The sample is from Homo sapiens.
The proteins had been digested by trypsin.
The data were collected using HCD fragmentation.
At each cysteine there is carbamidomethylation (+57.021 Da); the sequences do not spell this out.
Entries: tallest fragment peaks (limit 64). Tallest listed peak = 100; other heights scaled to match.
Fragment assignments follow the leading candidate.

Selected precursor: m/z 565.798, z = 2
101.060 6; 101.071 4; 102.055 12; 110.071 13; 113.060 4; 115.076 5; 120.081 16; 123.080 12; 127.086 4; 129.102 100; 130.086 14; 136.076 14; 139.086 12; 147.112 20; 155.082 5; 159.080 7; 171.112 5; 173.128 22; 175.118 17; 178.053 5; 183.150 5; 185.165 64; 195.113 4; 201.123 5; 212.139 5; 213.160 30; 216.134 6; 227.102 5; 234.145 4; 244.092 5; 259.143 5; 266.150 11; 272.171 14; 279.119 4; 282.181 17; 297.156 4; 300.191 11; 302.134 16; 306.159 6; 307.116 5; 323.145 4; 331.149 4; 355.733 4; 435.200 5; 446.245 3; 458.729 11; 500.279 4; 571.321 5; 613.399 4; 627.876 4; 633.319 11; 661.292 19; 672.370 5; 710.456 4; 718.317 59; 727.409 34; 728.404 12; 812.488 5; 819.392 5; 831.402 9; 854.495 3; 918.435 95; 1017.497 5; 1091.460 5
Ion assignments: 175.118: y1 +R; 306.159: y2 +M; 435.200: y3 +E; 661.292: y5 +PE; 331.149: y5²⁺; 718.317: y6 +G; 831.402: y7 +I; 918.435: y8 +S; 1017.497: y9 +V; 213.160: b2 +IV; 300.191: b3 +S; 282.181: b3-H2O; 185.165: a2; 127.086: int(GP-CO); 155.082: int(GP); 171.112: int(IG); 173.128: int(SI-CO); 201.123: int(SI); 227.102: int(PE); 102.055: immonium E
Best hit: IVSIGPEEMR
Estimated confidence: 99%
Mods: none
Molecular formula: C48H83N13O16S
Monoisotopic mass: 1129.5801 Da
Matched intensity: 48%
Backbone bonds with an ion: 8 of 9
Protein: Fibronectin type III domain-containing protein 8 (FNDC8, Q8TC99)
Residues: 304-313
Neutral mass: 1129.581 Da
Order not fixed by the main ion series: P6-E7